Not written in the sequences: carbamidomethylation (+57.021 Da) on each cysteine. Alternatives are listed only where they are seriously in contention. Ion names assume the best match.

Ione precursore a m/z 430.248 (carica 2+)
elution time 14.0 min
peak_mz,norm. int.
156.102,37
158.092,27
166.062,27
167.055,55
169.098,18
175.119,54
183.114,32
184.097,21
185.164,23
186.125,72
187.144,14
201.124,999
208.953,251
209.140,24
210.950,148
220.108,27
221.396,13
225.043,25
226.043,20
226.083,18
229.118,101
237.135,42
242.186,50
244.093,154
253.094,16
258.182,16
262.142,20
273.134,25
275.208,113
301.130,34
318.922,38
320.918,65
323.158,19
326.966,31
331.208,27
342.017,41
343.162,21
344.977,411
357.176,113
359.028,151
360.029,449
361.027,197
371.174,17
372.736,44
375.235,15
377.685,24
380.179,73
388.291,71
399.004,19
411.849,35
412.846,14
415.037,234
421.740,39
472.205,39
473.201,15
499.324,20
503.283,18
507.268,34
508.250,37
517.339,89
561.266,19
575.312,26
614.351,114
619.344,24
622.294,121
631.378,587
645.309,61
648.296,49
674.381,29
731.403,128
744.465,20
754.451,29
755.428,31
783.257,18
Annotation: y2 at 275.208; y3 at 388.291; y4 at 517.339; y5 at 631.378; y6 at 744.465; y6²⁺ at 372.736; b2 at 229.118; b3 at 343.162; b4 at 472.205; y2-NH3 at 258.182; y4-H2O at 499.324; y5-NH3 at 614.351; a2 at 201.124; p-NH3²⁺ at 421.740; int INE at 357.176
Interpretation: DINEIKK
Certainty: 0.99
Not ruled out: -
Formula: C37H66N10O13
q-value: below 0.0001
Species: Aquifex aeolicus
Observed mass: 858.481 Da
Order not shown by the fragments: none

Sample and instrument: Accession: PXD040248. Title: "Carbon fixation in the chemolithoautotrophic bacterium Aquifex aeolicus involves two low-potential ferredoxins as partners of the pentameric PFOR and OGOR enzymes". The biological material was derived from Aquifex aeolicus. Recorded for this sample: strain: VF5; material: cells; medium: SME mineral medium with thiosulfate under H2/CO2; time: late exponential phase; extract: total protein extract (5% SDS), S-Trap digestion. For digestion, trypsin was used. Instrument: Q Exactive (fragmentation by HCD).